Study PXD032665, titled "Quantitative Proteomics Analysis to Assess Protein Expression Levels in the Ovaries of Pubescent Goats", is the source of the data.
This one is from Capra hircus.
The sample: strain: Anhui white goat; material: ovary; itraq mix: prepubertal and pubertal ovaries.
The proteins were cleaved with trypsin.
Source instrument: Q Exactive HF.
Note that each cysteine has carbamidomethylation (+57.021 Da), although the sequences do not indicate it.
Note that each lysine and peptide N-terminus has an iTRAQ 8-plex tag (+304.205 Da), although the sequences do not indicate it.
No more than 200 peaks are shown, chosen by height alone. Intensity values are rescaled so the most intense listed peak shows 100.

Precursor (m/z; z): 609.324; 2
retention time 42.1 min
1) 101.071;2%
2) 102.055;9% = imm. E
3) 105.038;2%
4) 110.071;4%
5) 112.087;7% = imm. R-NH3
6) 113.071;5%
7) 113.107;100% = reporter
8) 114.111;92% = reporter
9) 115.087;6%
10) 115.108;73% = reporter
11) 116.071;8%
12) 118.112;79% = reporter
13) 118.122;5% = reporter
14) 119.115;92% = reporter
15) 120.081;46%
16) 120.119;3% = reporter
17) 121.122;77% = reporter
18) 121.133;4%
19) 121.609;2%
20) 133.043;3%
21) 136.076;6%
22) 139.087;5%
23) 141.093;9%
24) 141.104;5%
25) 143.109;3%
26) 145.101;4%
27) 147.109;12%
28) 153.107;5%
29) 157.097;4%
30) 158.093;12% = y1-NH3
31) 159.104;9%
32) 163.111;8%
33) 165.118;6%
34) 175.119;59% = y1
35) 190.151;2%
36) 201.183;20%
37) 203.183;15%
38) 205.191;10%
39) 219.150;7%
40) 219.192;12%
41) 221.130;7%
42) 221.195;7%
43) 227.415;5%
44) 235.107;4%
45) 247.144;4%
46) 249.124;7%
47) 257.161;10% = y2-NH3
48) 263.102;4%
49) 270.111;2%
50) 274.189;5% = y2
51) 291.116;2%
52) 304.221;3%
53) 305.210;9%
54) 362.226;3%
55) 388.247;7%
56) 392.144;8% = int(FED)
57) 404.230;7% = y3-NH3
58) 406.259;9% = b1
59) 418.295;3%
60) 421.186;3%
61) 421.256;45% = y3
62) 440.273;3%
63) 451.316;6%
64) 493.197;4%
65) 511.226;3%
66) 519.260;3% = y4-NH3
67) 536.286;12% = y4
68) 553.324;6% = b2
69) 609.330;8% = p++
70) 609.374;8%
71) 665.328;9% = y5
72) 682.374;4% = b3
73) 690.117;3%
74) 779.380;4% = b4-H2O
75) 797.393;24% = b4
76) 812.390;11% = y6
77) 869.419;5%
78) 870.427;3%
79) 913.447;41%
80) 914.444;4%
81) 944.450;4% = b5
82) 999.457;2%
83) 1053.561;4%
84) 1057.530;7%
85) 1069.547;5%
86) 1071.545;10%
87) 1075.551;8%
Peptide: TFEDFVR
Confidence: confident
Lower-ranked matches: nothing close
Theoretical neutral mass: 1216.6395 Da